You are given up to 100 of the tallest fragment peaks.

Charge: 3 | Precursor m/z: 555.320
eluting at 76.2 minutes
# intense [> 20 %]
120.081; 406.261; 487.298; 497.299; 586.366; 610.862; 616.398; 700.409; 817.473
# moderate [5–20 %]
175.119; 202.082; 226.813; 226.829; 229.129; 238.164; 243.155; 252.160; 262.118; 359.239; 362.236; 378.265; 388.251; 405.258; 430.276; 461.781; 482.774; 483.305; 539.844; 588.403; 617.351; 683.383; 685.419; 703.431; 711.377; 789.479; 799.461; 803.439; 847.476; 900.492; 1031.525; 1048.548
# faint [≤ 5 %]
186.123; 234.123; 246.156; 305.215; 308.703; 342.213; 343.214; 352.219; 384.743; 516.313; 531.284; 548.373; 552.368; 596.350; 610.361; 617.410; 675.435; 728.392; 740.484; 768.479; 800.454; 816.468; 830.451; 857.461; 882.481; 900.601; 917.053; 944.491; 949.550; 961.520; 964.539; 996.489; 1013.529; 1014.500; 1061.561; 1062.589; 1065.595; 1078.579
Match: [TMTpro]-TPLSNFNVGAIAR (99%)
Calculated mass: 1662.9378 Da; Bond coverage: 11 of 12; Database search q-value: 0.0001; Order not fixed by the main ion series: P2-L3
Peak identities:
120.081 → imm(F)
175.119 → y1+
202.082 → internal SN
229.129 → y2-NH3+
234.123 → internal NF-CO
246.156 → y2+
262.118 → internal NF
305.215 → tag ion
342.213 → y3-NH3+
359.239 → y3+
378.265 → a1+
406.261 → b1+
430.276 → y4+
487.298 → y5+
586.366 → y6+
588.403 → a3+
616.398 → b3+
675.435 → a4+
683.383 → y7-NH3+
685.419 → b4-H2O+
700.409 → y7+
703.431 → b4+
789.479 → a5+
799.461 → b5-H2O+
817.473 → b5+
830.451 → y8-NH3+
847.476 → y8+
944.491 → y9-NH3+
961.520 → y9+
964.539 → b6+
1031.525 → y10-NH3+
1048.548 → y10+
1061.561 → b7-NH3+
1078.579 → b7+
Further peaks fit a co-eluting peptide: [TMTpro]-RGHIPGALNVPWTELVR (4+, m/z 555.57): y4+ 516.313, b4+ 768.479, y6+ 803.439, y7+ 900.492

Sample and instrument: Proteins were proteolysed with trypsin. Instrument = Orbitrap Fusion Lumos.